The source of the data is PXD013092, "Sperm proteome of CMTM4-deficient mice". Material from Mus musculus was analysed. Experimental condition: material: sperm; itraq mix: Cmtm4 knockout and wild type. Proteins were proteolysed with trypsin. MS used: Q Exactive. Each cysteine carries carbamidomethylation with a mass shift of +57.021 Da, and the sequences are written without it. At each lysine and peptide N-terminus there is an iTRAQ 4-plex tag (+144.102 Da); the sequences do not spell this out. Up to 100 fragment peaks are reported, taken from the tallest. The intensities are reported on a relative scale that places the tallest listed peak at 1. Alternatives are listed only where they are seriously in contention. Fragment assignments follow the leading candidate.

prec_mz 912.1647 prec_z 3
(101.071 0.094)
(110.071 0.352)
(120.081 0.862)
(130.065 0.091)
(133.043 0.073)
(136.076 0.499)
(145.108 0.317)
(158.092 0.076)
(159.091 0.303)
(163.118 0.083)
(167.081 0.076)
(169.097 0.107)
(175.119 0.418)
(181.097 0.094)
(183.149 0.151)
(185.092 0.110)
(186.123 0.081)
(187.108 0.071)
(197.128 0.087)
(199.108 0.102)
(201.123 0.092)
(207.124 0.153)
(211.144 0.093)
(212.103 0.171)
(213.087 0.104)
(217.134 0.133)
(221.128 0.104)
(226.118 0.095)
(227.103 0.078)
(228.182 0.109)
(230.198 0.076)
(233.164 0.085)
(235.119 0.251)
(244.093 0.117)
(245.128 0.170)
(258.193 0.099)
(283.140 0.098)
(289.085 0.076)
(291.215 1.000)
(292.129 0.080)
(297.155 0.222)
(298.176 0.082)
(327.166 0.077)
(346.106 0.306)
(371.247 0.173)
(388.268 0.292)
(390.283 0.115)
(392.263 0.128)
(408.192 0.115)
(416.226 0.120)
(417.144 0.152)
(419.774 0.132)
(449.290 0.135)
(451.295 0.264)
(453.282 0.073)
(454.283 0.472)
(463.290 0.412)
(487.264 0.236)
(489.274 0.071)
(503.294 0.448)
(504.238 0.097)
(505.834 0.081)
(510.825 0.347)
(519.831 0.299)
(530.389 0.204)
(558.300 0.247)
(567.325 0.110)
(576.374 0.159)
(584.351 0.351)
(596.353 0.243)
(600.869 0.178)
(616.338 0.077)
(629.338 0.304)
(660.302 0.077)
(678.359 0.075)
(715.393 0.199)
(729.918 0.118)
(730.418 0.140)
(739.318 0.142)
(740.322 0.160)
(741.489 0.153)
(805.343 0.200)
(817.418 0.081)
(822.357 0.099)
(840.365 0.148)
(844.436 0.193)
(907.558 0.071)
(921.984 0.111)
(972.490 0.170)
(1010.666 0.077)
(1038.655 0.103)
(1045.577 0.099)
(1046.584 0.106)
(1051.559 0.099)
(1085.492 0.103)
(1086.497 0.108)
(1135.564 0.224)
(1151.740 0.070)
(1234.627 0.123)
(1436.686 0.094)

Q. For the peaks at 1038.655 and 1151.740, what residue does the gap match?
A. Observed 113.085, residue mass 113.084, matched to leucine or isoleucine (L/I).

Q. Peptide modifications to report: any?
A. Negative.

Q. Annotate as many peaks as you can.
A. y1 +R = 175.119; y5 = 584.351; y6 +M = 715.393; y7 +E = 844.436; y8 +Q = 972.490; y9 +Y = 1135.564; y10 +V = 1234.627; y12 +SD = 1436.686; b1 +L = 258.193; b2 +K = 530.389; b4 +PN = 741.489; b4++ = 371.247; b5++ +P = 419.774; b6++ +S = 463.290; b7 +L = 1038.655; b7++ = 519.831; b8 +L = 1151.740; b8++ = 576.374; y1-NH3 = 158.092; y5-NH3 = 567.325; b6-H2O = 907.558; b6-H2O++ = 454.283; b7-H2O++ = 510.825; a1 = 230.198; a7 = 1010.666; internal PAQ = 297.155; internal PSL = 298.176; Imm-Q = 101.071; Imm-F = 120.081; Imm-Y = 136.076; cleaved tag = 145.108

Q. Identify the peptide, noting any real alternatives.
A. LKPNPSLLFSDVYQEMPAQLR (high)

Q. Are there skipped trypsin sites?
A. Missed sites: 0.

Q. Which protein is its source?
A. 2-oxoisovalerate dehydrogenase subunit alpha, mitochondrial (Bckdha, P50136), residues 398 to 418.